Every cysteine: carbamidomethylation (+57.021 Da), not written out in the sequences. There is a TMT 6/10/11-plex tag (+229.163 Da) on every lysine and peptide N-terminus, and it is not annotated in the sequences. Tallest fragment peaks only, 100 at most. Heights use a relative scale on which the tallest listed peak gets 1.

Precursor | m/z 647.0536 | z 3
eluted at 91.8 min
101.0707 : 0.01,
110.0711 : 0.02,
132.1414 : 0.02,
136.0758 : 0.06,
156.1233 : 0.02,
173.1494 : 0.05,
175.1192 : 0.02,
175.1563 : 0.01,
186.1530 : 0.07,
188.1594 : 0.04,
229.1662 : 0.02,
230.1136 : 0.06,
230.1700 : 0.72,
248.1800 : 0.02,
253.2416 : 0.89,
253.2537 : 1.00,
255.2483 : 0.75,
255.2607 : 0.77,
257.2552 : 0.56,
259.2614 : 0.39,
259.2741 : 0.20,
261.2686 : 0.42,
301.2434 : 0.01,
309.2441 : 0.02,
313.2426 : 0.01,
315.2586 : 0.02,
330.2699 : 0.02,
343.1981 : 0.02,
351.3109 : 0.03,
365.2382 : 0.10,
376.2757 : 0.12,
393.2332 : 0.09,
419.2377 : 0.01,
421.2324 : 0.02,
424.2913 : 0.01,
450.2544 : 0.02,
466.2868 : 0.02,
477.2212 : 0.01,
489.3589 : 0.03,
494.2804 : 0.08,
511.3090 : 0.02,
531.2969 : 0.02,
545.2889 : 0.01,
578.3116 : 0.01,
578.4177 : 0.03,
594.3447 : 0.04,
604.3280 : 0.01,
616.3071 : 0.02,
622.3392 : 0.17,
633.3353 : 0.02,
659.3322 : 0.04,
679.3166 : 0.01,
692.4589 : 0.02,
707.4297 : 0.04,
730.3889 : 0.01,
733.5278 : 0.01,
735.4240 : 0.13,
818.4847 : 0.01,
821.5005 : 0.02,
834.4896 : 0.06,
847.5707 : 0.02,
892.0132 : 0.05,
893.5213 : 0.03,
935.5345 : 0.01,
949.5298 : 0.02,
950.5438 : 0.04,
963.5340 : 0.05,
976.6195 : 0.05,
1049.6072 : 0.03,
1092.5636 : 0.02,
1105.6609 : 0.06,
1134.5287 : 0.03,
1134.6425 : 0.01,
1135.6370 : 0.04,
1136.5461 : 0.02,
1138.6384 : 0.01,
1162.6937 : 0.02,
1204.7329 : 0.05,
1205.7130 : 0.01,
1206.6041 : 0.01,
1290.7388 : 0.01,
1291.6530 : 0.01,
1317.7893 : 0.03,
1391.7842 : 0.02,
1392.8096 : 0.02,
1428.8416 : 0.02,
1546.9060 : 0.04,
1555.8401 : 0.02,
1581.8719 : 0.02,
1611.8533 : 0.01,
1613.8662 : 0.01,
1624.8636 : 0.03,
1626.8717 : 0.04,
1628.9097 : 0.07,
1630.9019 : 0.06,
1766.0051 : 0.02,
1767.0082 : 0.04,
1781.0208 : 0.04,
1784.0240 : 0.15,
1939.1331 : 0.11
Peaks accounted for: 376.2757 [y1+ +K]; 733.5278 [y2+ +K]; 847.5707 [y3+ +N]; 424.2913 [y3++]; 976.6195 [y4+ +E]; 1105.6609 [y5+ +E]; 1204.7329 [y6+ +V]; 1546.9060 [y9+ +TQL]; 393.2332 [b1+ +Y]; 494.2804 [b2+ +T]; 622.3392 [b3+ +Q]; 735.4240 [b4+ +L]; 834.4896 [b5+ +V]; 963.5340 [b6+ +E]; 1092.5636 [b7+ +E]; 1428.8416 [y8-NH3+]; 604.3280 [b3-H2O+]; 365.2382 [a1+]; 466.2868 [a2+]; 594.3447 [a3+]; 707.4297 [a4+]; 935.5345 [a6+]; 1939.1331 [precursor+]; 101.0707 [immonium Q]; 136.0758 [immonium Y]; 230.1700 [intact tag]
Potential peptides:
1) YTQLVEENKK | fairly confident, 90%
Mods: only the fixed ones | Chemical formula: C79[13C]12H150N17[15N]3O25 | Theoretical neutral mass: 1938.1395 Da | Share of listed intensity explained: 24% | Cleavages seen: 9 of 9 | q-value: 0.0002 | Taxon: Mytilus galloprovincialis

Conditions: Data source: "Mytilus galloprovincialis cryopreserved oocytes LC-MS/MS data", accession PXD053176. Sample species: Mytilus galloprovincialis. Sample details: material: oocytes; multiplexed conditions: seawater control, DMSO 1.5 M, ethylene glycol 1.5 M, each cryoprotectant with flash freezing or monitored slow freezing; fraction: 5. The digest was prepared with trypsin. The mass spectrometer used for acquisition was LTQ Orbitrap Elite.